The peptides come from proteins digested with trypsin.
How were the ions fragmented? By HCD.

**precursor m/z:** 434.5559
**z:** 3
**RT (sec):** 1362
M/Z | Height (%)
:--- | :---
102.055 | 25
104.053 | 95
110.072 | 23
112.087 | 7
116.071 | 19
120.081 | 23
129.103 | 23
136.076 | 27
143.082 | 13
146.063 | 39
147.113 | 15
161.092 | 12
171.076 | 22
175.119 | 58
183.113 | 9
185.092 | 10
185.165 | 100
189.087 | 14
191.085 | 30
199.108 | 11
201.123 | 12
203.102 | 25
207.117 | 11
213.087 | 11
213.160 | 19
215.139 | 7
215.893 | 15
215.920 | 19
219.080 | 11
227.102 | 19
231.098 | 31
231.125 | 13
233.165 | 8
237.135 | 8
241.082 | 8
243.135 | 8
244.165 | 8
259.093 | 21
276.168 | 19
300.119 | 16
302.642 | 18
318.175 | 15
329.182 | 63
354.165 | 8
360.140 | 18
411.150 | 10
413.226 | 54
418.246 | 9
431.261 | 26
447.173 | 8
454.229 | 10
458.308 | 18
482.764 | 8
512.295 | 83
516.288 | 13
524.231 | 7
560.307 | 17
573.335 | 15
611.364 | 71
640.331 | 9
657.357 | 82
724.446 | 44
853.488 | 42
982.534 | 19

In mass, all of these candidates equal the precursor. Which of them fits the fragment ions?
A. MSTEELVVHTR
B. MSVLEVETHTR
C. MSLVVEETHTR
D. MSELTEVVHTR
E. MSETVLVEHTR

A fits best. The counts of b and y ions that match are 10 for A, 5 for B, 5 for C, 7 for D and 6 for E.

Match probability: 99%
Marked peaks: 102.055 [E immonium], 104.053 [M immonium], 110.072 [H immonium], 112.087 [R-NH3 immonium], 175.119 [y1+], 191.085 [a2+], 207.117 [y3++], 219.080 [b2+], 276.168 [y2+], 360.140 [internal TEE], 413.226 [y3+], 418.246 [y7-H2O++], 447.173 [internal STEE], 482.764 [y8-H2O++], 512.295 [y4+], 611.364 [y5+], 724.446 [y6+], 853.488 [y7+], 982.534 [y8+]
Probable second peptide in the scan: VIPELNGK (2+), giving 147.113 [y1+], 213.160 [b2+], 318.175 [y3+], 431.261 [y4+], 560.307 [y5+], 657.357 [y6+]